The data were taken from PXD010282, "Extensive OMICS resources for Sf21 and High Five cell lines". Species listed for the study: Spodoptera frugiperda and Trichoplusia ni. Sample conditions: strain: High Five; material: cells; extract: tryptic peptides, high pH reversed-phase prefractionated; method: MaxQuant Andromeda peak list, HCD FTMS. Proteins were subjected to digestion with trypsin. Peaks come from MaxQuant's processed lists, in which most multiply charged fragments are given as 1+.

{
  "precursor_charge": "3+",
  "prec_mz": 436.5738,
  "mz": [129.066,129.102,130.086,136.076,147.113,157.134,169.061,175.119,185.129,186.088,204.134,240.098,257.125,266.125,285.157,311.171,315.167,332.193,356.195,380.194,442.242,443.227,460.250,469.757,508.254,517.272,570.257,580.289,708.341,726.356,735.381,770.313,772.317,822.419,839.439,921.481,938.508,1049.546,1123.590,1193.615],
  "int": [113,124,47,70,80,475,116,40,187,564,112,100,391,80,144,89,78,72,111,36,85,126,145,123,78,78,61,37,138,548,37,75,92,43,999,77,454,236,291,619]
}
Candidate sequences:
  LAGQVIEHQQGK (99%)
Molecular formula: C56H94N18O18 | Monoisotopic mass: 1306.6993 Da | Error: +0.2 ppm | Explained intensity: 81% | Bonds covered: 9 of 11 | Measured neutral mass: 1306.700 Da | Residues the ladder does not order: L1-A2, E7-H8
Fragment ions: y7 839.439 | int GQ 186.088 | y6 726.356 | a2 157.134 | y8 938.508 | int QQ 257.125 | y10 1123.590 | y9-NH3 1049.546 | b2 185.129 | y4 460.250 | int GQV 285.157 | y6-H2O 708.341 | y4-NH3 443.227 | y1-H2O 129.102 | y8++ 469.757 | int AG 129.066 | y2 204.134 | y9+++ 356.195 | y4-H2O 442.242 | y1 147.113 | int HQ 266.125 | int IEHQ 508.254 | y3-NH3 315.167 | y8-NH3 921.481 | y3 332.193 | y1-NH3 130.086 | y7-NH3 822.419 | y5-NH3 580.289 | int IEH 380.194